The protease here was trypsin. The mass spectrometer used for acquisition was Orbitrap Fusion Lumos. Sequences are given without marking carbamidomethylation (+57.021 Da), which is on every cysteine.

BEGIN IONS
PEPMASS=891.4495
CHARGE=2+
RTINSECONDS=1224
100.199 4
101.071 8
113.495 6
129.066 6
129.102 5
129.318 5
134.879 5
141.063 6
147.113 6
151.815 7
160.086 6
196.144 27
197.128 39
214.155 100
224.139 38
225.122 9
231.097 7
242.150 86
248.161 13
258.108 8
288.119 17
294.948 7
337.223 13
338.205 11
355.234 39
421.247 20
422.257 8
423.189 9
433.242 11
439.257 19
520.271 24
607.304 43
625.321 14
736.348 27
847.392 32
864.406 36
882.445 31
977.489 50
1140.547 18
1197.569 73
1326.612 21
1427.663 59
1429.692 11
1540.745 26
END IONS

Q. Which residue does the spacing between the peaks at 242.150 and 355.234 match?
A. The match is leucine or isoleucine (L/I): gap 113.084, residue mass 113.084.

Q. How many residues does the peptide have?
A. 16 amino acid residues.

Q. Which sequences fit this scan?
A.
* QLITEGYLQESSGQTK: 0.99

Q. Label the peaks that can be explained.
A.
| m/z | ion |
|---|---|
| 101.071 | a1 |
| 129.102 | y1-H2O |
| 147.113 | y1 |
| 214.155 | a2 |
| 224.139 | b2-H2O |
| 225.122 | b2-NH3 |
| 231.097 | int. TE |
| 242.150 | b2 |
| 248.161 | y2 |
| 258.108 | int. QE |
| 288.119 | int. TEG |
| 337.223 | b3-H2O |
| 338.205 | b3-NH3 |
| 355.234 | b3 |
| 433.242 | y4 |
| 439.257 | b4-NH3 |
| 520.271 | y5 |
| 607.304 | y6 |
| 625.321 | b6-NH3 |
| 736.348 | y7 |
| 864.406 | y8 |
| 882.445 | prec-H2O^2+ |
| 977.489 | y9 |
| 1140.547 | y10 |
| 1197.569 | y11 |
| 1326.612 | y12 |
| 1427.663 | y13 |
| 1540.745 | y14 |

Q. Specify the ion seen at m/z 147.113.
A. The peak at m/z 147.113 comes from y1, that is, the last residue (K), charge 1+.

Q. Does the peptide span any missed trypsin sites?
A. Count: 0.

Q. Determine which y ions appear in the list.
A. y1, y2, y4, y5, y6, y7, y8, y9, y10, y11, y12, y13 and y14.